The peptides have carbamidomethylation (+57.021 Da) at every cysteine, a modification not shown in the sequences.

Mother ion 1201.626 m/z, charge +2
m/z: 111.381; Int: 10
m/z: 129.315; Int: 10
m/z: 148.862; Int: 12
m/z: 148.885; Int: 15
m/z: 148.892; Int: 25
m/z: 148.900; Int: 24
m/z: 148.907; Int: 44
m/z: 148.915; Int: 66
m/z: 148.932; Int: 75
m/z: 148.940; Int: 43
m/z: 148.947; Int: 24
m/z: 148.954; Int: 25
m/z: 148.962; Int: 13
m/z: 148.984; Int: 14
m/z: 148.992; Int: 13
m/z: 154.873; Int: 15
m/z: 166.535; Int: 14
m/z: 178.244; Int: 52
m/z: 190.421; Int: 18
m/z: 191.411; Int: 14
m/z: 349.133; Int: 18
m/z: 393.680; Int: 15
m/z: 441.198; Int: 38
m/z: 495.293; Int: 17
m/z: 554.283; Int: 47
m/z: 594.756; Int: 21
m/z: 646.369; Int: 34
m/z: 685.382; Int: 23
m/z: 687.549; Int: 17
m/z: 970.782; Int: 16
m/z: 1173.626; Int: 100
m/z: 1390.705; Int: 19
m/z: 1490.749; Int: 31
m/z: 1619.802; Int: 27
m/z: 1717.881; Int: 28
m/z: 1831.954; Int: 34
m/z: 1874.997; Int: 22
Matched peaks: y5+ = 646.369, y10+ = 1173.626, y13+ = 1490.749, y15+ = 1717.881, b6+ = 685.382, b4-H2O+ = 441.198, b5-H2O+ = 554.283
Interpretation: DELTILVQTTDPLTSEPFNLR
P(correct): 0.60
Next best: none of these (confidence 0.40)

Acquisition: The biological material was derived from Prevotella intermedia ATCC 25611 = DSM 20706. Sample details: strain: ATCC 25611. Digested with trypsin. The data come from Orbitrap Fusion Lumos.